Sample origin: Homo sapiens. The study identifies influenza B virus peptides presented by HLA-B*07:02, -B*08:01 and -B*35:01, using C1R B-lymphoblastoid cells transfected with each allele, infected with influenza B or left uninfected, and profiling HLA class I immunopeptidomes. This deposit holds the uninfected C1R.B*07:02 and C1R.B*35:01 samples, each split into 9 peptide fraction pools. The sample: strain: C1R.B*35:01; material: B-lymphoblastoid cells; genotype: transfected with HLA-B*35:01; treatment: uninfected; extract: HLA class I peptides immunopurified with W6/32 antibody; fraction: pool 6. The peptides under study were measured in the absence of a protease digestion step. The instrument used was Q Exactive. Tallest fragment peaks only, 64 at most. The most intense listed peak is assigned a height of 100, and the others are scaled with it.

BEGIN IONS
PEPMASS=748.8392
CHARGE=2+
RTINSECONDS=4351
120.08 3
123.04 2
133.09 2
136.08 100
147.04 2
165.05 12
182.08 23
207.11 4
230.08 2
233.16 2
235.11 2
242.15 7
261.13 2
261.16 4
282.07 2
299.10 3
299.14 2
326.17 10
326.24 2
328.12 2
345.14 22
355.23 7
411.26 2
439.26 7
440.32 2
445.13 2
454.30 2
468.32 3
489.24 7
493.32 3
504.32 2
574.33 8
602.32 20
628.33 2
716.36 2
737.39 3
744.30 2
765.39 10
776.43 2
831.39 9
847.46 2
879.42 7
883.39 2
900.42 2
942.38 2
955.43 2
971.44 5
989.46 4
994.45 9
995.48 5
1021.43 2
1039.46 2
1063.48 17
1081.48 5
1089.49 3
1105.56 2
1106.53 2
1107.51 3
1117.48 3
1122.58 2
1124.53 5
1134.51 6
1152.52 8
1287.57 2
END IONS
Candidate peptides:
  YPLDLYNDSAYY 99%
Modified residues: none
Chemical formula: C71H93N13O23
Monoisotopic mass: 1495.6507 Da
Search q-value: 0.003
Taxon: Homo sapiens
Observed mass: 1495.664 Da
Order taken from the database: Y1-P2, L3-D4
What each peak is:
m/z 182.08: y1
m/z 345.14: y2
m/z 261.13: b2
m/z 489.24: b4
m/z 602.32: b5
m/z 765.39: b6
m/z 879.42: b7
m/z 994.45: b8
m/z 1081.48: b9
m/z 1152.52: b10
m/z 1063.48: b9-H2O
m/z 1134.51: b10-H2O
m/z 737.39: a6
m/z 1124.53: a10
m/z 207.11: int(AY-CO)
m/z 230.08: int(ND)
m/z 235.11: int(AY)
m/z 326.17: int(PLD)
m/z 439.26: int(PLDL)
m/z 716.36: int(PLDLYN)
m/z 136.08: immonium Y